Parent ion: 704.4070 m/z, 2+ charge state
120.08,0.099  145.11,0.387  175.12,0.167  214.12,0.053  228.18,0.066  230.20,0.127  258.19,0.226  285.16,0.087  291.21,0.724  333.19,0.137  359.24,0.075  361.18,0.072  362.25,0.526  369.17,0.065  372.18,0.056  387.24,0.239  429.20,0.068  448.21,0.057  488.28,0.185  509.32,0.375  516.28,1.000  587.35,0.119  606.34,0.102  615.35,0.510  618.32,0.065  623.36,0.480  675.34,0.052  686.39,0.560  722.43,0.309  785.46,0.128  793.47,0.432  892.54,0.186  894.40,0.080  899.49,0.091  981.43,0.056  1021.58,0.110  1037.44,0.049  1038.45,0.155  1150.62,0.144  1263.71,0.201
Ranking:
1) [+144.1021]-LEQGVDLFAK[+144.1021], 0.98
Monoisotopic mass: 1406.8013 Da | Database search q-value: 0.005 | Organism: Mus musculus | Residues whose order the peaks leave open: Q3-L7
Interpreted peaks:
| m/z | ion |
|---|---|
| 291.21 | y1 |
| 362.25 | y2 |
| 145.11 | intact tag |
| 509.32 | y3 |
| 387.24 | b2 |
| 258.19 | b1 |
| 1150.62 | y9 |
| 230.20 | a1 |
| 1021.58 | y8 |
| 120.08 | imm. F |
| 899.49 | b7 |
| 285.16 | int. QGV |
| 359.24 | a2 |

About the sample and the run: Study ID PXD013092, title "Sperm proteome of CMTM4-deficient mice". The material is from Mus musculus. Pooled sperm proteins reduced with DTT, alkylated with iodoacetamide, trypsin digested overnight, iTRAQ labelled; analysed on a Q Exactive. Experimental condition: material: sperm; itraq mix: Cmtm4 knockout and wild type. Protease for the digest: trypsin. The mass spectrometer used for acquisition was Q Exactive.